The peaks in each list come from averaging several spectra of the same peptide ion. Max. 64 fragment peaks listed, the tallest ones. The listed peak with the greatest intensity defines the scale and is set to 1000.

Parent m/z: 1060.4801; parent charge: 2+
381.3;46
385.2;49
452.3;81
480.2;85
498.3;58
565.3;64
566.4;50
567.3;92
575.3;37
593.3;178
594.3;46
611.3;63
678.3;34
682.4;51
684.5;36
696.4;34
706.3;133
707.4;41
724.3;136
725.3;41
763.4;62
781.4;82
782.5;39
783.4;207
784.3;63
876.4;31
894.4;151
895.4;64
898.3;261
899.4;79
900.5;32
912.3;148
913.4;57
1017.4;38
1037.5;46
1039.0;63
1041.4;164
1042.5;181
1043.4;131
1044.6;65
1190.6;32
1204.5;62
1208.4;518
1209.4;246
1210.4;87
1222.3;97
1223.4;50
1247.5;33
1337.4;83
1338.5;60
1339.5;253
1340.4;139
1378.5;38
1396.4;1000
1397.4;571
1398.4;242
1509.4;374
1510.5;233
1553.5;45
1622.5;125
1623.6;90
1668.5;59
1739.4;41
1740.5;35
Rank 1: GPDDLLLGMFYDTDDASFK, 99%
Formula: C95H138N20O33S
Monoisotopic mass: 2118.9456 Da
Bond coverage: 12 of 18
Organism: Rattus norvegicus
Order not fixed by the main ion series: G1-D4, F10-Y11, S17-K19
Fragment annotation: y3 (381.3) | b4 (385.2) | y4 (452.3) | b5-H2O (480.2) | b5 (498.3) | y5 (567.3) | b6-H2O (593.3) | b6-H2O 13C (594.3) | b6 (611.3) | y6 (682.4) | a7 (696.4) | b7-H2O (706.3) | b7-H2O 13C (707.4) | b7 (724.3) | b7 13C (725.3) | b8-H2O (763.4) | b8 (781.4) | b8 13C (782.5) | y7 (783.4) | y7 13C (784.3) | b9-H2O (894.4) | b9-H2O 13C (895.4) | y8 (898.3) | y8 13C (899.4) | b9 (912.3) | b9 13C (913.4) | b10-H2O (1041.4) | b11-H2O (1204.5) | y10 (1208.4) | y10 13C (1209.4) | b11 (1222.3) | b11 13C (1223.4) | b12 (1337.4) | b12 13C (1338.5) | y11 (1339.5) | y11 13C (1340.4) | y12-H2O (1378.5) | y12 (1396.4) | y12 13C (1397.4) | y13 (1509.4) | y13 13C (1510.5) | b14 (1553.5) | y14 (1622.5) | y14 13C (1623.6) | b15 (1668.5)

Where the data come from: organism=Rattus norvegicus. Fragmentation: CID. Low-resolution MS/MS; allow 0.5 m/z on fragment masses.